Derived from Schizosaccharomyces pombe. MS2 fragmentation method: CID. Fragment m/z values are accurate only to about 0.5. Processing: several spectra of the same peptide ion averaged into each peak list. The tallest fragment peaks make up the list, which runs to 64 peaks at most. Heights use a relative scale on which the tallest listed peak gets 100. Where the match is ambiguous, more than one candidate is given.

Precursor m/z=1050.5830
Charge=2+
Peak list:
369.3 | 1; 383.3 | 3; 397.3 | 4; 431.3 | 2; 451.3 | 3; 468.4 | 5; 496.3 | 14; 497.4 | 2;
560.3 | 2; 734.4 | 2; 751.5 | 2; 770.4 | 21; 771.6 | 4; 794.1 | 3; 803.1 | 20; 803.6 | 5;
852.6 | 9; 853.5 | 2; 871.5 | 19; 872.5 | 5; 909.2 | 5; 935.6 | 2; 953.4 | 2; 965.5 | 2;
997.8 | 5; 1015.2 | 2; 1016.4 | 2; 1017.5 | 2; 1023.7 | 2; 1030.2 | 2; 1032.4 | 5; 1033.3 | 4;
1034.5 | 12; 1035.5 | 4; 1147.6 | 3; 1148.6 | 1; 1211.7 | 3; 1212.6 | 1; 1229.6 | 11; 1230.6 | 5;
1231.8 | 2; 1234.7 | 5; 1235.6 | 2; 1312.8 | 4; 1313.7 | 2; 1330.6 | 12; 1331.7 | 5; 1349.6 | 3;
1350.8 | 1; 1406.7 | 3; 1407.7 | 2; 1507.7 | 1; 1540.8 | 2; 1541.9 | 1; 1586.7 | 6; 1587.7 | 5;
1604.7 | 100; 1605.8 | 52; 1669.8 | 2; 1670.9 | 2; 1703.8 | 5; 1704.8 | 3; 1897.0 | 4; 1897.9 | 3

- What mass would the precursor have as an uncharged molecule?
  From (m/z − 1.00728) × 2 we get 2099.151 Da.

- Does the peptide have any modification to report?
  Nope.

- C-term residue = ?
  Residue: lysine (K).

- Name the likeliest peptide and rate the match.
  GLILVPTGDSLYTPIENIGK (0.99)

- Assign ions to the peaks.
  b_4 397.3, y_4 431.3, a_5 468.4, b_5 496.3, b_5 iso1 497.4, y_5 560.3, b_8 751.5, y_7 770.4, y_7 iso1 771.6, y_15²⁺ 803.1, y_16²⁺ 852.6, y_8 871.5, y_8 iso1 872.5, b_10 953.4, y_18²⁺ 965.5, y_9 1034.5, y_9 iso1 1035.5, y_10 1147.6, y_10 iso1 1148.6, b_12-H2O 1211.7, b_12 1229.6, b_12 iso1 1230.6, y_11 1234.7, y_11 iso1 1235.6, b_13-H2O 1312.8, b_13 1330.6, y_12 1349.6, y_13 1406.7, y_13 iso1 1407.7, b_15 1540.8, b_15 iso1 1541.9, y_15-H2O 1586.7, y_15 1604.7, y_15 iso1 1605.8, b_16 1669.8, b_16 iso1 1670.9, y_16 1703.8, y_16 iso1 1704.8, b_18 1897.0, b_18 iso1 1897.9

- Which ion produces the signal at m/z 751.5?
  What appears at m/z 751.5 is b_8, namely the first 8 residues (GLILVPTG), charge 1+.

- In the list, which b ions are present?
  b4, b5, b8, b10, b12, b13, b15, b16 and b18.

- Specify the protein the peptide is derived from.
  UPF0744 protein C106.03 (SPBC106.03, Q9URV8), residues 173 to 192.